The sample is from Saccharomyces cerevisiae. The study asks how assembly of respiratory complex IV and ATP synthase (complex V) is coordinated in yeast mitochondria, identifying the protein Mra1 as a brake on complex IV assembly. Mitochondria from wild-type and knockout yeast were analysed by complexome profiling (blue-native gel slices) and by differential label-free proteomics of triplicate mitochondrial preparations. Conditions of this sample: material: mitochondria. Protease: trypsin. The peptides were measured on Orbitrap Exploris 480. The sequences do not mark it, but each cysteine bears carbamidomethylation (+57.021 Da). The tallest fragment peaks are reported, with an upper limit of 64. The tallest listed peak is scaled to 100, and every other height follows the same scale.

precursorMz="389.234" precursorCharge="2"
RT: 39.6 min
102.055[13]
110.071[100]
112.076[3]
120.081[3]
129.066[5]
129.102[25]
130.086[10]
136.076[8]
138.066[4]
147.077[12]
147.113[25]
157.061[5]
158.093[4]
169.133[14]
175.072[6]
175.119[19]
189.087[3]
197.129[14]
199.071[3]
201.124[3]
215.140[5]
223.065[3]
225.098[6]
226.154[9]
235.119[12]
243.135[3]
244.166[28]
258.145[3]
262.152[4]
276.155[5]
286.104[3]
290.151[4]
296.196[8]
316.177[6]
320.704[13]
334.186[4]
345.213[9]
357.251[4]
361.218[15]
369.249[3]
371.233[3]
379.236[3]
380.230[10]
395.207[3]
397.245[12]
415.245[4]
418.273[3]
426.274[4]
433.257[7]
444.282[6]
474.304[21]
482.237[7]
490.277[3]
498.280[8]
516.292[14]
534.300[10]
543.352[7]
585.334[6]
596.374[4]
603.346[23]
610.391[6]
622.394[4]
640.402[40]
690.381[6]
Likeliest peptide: HPVVTPK [99%]
PTMs: none
Molecular formula: C36H60N10O9
Explained intensity: 62%
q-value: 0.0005
From protein: ATP synthase subunit e, mitochondrial (TIM11, P81449)
Measured neutral mass: 776.453 Da
Cleavage: one end was not made by the enzyme
Order not shown by the fragments: none
Ions assigned:
Imm-H 110.07
y1-H2O 129.10
y1-NH3 130.09
y1 147.11
PV-CO internal 169.13
PV internal 197.13
VT internal 201.12
y2-H2O 226.15
b2 235.12
y2 244.17
PVV internal 296.20
b6++ 316.18
y6++ 320.70
b3 334.19
y3 345.21
p-H2O++ 380.23
PVVT internal 397.25
b4-H2O 415.25
y4-H2O 426.27
b4 433.26
y4 444.28
b5-H2O 516.29
b5 534.30
y5 543.35
y6-H2O 622.39
y6 640.40